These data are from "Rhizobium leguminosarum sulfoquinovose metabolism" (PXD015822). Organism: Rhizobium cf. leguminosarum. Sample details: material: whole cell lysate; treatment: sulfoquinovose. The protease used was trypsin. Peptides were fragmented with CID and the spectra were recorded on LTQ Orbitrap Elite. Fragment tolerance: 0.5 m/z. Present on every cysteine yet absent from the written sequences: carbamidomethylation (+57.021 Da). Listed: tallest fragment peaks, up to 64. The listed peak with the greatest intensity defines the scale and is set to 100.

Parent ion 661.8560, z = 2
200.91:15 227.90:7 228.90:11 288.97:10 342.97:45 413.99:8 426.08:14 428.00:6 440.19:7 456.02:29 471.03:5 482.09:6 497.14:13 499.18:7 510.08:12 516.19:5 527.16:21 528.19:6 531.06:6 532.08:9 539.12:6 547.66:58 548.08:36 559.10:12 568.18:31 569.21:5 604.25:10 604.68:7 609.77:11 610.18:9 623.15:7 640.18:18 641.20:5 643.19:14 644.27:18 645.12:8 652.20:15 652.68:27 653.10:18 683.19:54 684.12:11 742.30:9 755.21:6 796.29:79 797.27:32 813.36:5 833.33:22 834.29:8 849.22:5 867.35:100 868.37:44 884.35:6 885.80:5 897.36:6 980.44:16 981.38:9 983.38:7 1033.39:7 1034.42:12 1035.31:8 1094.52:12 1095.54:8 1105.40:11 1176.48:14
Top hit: DINLALDAAHAAK, very high
Molecular formula: C57H95N17O19; Precursor error: -1.2 ppm; Intensity explained: 73%; Bond coverage: 12 of 12
Identified fragments: a2 or y2-NH3 = 200.91; b2 = 228.90; y3 = 288.97; b3 = 342.97; y4 = 426.08; a4 = 428.00; b4 = 456.02; y5 = 497.14; a5 = 499.18; b5-NH3 = 510.08; b5 = 527.16; b5 M+1 = 528.19; y11(2+) = 547.66; y6 = 568.18; y6 M+1 = 569.21; y12(2+) = 604.25; b6-NH3 = 623.15; b6 = 640.18; b6 M+1 = 641.20; p-H2O(2+) = 652.68; y7 = 683.19; y7 M+1 = 684.12; b7 = 755.21; y8 = 796.29; y8 M+1 = 797.27; y9 = 867.35; y9 M+1 = 868.37; b9 = 897.36; y10 = 980.44; y10 M+1 = 981.38; b10 = 1034.42; b10 M+1 = 1035.31; y11 = 1094.52; y11 M+1 = 1095.54; b11 = 1105.40; b12 = 1176.48